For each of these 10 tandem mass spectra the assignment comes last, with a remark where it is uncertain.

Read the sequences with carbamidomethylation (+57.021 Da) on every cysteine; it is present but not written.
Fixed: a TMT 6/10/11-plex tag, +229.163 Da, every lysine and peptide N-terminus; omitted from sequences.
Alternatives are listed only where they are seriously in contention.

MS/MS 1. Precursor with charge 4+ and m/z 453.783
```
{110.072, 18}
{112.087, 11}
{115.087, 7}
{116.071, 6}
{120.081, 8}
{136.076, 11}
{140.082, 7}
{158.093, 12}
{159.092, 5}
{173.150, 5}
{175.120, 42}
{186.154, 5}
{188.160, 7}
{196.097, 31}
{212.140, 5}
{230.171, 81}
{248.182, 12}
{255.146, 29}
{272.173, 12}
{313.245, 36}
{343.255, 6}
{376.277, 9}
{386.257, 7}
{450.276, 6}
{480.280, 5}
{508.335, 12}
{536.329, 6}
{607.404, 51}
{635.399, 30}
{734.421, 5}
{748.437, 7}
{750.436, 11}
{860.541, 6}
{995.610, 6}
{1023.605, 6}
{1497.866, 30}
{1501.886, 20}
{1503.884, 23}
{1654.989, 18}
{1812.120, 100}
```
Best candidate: WKSYLKGSR
Certainty: 90%
Share of listed intensity explained: 40%
Fragment matches:
112.087 → immonium R-NH3
136.076 → immonium Y
158.093 → y1-NH3
159.092 → immonium W
175.120 → y1
230.171 → intact tag
386.257 → y5-H2O²⁺
860.541 → b3
995.610 → a4
1023.605 → b4
1812.120 → precursor

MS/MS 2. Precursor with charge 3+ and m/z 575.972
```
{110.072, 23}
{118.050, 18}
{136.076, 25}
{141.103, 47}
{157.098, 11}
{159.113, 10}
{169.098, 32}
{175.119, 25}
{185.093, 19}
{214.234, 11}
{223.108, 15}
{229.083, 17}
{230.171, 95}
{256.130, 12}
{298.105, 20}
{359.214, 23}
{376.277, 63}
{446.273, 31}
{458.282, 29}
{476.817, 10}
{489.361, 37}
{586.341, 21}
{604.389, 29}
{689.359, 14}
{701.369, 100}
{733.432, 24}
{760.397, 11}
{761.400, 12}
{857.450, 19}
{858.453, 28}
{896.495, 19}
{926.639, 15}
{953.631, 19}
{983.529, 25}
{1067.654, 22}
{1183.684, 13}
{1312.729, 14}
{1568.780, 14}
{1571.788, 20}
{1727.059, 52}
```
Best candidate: EVQDPAPAQDTGLR
Certainty: 99%
Share of listed intensity explained: 35%
Fragment matches:
175.119 → y1
230.171 → intact tag
359.214 → b1
446.273 → y4
458.282 → b2
586.341 → b3
689.359 → y6
701.369 → b4
760.397 → y7
857.450 → y8

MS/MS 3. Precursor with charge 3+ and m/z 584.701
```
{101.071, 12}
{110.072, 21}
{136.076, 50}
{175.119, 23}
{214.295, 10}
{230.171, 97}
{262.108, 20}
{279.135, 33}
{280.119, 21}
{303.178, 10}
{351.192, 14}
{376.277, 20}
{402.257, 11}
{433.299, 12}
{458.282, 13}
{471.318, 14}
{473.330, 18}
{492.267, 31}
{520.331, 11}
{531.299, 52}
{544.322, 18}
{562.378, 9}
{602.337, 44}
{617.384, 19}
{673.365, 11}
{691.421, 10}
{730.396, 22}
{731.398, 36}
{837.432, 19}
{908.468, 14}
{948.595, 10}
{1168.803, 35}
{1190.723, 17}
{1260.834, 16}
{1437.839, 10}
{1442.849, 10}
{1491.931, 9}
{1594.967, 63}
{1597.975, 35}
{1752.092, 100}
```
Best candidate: FDVKIEVKS
Certainty: 90%
Share of listed intensity explained: 29%
Fragment matches:
230.171 → intact tag
492.267 → b2
562.378 → y3
691.421 → y4
948.595 → b4
1190.723 → b6
1260.834 → y7
1752.092 → precursor

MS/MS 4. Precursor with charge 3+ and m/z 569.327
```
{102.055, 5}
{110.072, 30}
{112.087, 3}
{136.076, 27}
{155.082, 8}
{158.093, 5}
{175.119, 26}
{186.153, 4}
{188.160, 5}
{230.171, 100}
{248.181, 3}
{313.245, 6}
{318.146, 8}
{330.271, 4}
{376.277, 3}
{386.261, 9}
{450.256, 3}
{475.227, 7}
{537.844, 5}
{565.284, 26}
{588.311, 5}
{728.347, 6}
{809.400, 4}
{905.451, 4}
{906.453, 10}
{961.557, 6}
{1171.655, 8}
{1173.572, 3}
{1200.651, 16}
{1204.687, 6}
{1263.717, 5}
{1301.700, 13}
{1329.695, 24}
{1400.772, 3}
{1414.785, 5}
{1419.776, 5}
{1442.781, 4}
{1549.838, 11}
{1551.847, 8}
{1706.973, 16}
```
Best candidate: NMKEIETNLR
Certainty: 60%
Fragment matches:
102.055 → immonium E
112.087 → immonium R-NH3
158.093 → y1-NH3
175.119 → y1
230.171 → intact tag
961.557 → b4
1400.772 → b8-H2O

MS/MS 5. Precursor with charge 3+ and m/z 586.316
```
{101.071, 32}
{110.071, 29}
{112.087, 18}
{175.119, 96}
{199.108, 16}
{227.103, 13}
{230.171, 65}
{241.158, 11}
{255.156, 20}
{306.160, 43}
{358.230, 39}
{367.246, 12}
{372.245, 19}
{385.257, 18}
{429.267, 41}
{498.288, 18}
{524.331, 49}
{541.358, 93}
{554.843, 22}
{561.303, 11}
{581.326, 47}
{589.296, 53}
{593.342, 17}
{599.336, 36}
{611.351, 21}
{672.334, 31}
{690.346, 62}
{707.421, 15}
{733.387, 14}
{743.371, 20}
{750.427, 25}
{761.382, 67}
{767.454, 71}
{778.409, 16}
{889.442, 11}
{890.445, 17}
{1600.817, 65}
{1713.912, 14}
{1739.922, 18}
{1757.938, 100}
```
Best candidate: QACTAQTPEPLRR
Certainty: 99%
Share of listed intensity explained: 62%
Fragment matches:
101.071 → immonium Q
112.087 → immonium R-NH3
175.119 → y1
199.108 → int(TP)
227.103 → int(PE)
230.171 → intact tag
358.230 → b1
367.246 → int(PLR)
429.267 → b2
524.331 → y4-NH3
541.358 → y4
561.303 → a3
589.296 → b3
593.342 → int(PEPLR)
672.334 → b4-H2O
690.346 → b4
733.387 → a5
743.371 → b5-H2O
750.427 → y6-NH3
761.382 → b5
767.454 → y6
889.442 → b6

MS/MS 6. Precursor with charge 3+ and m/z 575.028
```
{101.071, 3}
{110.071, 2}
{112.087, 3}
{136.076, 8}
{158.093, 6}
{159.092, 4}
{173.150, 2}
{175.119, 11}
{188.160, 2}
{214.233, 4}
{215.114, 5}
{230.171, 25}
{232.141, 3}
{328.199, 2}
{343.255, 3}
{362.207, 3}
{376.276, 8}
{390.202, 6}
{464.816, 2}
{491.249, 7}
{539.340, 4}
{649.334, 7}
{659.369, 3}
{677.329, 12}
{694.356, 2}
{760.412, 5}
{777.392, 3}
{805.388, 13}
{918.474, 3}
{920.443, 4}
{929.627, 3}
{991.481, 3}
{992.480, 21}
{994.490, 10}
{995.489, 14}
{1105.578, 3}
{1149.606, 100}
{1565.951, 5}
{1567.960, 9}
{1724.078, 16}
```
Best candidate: LIKDYQQK
Certainty: 90%
Share of listed intensity explained: 14%
Fragment matches:
101.071 → immonium Q
136.076 → immonium Y
230.171 → intact tag
343.255 → b1
376.276 → y1
464.816 → b4²⁺

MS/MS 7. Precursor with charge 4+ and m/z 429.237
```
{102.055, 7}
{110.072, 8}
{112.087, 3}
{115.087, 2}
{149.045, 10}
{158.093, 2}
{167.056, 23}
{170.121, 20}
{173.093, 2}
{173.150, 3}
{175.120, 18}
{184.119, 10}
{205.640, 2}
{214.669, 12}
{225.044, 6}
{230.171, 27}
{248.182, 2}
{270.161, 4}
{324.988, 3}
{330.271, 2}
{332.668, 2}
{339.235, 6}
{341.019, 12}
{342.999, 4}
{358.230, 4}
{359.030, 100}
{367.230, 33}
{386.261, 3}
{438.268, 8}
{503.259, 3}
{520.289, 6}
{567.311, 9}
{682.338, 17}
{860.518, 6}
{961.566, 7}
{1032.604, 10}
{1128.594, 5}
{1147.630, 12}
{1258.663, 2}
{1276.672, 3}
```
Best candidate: HAEDATKQAER
Certainty: 99%
Share of listed intensity explained: 46%
Fragment matches:
102.055 → immonium E
110.072 → immonium H
112.087 → immonium R-NH3
158.093 → y1-NH3
175.120 → y1
184.119 → b1²⁺
230.171 → intact tag
332.668 → b4-H2O²⁺
339.235 → a1
367.230 → b1
438.268 → b2
503.259 → y4
567.311 → b3
682.338 → b4
860.518 → y5
961.566 → y6
1032.604 → y7
1147.630 → y8
1258.663 → y9-H2O
1276.672 → y9

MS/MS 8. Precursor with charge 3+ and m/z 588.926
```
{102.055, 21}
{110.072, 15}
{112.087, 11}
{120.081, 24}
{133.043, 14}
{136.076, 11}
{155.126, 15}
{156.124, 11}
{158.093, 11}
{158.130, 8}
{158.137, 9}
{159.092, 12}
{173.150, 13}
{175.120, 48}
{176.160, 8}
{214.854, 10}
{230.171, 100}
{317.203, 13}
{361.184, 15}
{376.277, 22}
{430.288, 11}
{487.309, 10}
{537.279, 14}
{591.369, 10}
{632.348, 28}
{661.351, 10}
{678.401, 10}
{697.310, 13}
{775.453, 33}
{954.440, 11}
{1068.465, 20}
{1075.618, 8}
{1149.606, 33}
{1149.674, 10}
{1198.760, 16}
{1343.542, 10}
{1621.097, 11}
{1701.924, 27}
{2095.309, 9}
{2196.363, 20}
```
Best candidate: RYECDDCGGTFR
Certainty: 90%
Share of listed intensity explained: 42%
Fragment matches:
102.055 → immonium E
112.087 → immonium R-NH3
120.081 → immonium F
133.043 → immonium C(cam)
136.076 → immonium Y
158.093 → y1-NH3
175.120 → y1
230.171 → intact tag
537.279 → y5
661.351 → b3-NH3
697.310 → y6
1068.465 → b6

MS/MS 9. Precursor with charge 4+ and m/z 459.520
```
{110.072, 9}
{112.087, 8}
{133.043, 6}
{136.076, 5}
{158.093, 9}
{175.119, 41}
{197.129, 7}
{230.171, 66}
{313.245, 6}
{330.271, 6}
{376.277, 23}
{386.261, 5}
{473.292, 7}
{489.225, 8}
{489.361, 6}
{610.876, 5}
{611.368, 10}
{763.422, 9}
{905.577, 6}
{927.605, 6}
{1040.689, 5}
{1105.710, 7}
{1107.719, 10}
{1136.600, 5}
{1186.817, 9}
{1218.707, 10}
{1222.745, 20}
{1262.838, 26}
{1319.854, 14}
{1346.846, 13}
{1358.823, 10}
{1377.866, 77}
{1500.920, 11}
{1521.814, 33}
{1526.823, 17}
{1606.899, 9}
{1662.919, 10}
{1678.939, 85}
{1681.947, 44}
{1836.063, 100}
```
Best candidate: LKEKCPGCR
Certainty: 90%
Share of listed intensity explained: 22%
Fragment matches:
112.087 → immonium R-NH3
133.043 → immonium C(cam)
158.093 → y1-NH3
175.119 → y1
230.171 → intact tag
489.225 → y4
1186.817 → b4
1346.846 → b5
1500.920 → b7

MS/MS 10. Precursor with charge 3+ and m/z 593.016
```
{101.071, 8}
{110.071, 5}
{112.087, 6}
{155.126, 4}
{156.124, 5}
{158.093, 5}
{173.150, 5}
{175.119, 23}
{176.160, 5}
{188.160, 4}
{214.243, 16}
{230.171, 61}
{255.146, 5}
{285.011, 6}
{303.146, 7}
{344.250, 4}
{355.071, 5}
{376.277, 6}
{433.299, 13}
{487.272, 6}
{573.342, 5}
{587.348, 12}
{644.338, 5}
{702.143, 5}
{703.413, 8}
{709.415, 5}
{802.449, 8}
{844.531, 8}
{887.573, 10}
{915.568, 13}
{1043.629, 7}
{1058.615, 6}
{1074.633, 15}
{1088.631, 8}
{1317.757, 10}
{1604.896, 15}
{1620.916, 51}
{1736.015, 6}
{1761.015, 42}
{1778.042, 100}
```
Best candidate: RSEKDTAAVVSR
Certainty: 90%
Share of listed intensity explained: 26%
Fragment matches:
112.087 → immonium R-NH3
158.093 → y1-NH3
175.119 → y1
230.171 → intact tag
587.348 → precursor-NH3³⁺
703.413 → y7
1074.633 → b5
1317.757 → b8

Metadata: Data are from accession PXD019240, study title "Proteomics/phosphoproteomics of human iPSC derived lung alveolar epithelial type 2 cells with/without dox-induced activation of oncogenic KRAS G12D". Material from Homo sapiens was analysed. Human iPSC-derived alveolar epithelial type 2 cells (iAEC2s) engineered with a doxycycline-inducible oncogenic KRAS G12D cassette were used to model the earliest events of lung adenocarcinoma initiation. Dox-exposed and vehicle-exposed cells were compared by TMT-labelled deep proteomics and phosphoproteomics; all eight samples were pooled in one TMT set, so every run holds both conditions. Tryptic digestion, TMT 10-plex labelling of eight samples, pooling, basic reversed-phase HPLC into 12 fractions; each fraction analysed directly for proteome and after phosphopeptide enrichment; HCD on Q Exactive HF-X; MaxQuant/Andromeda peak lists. The enzyme used for digestion was trypsin. MS/MS acquired on Q Exactive HF-X. Multiply charged fragments may be listed at their singly charged m/z, since the data were charge-deconvoluted.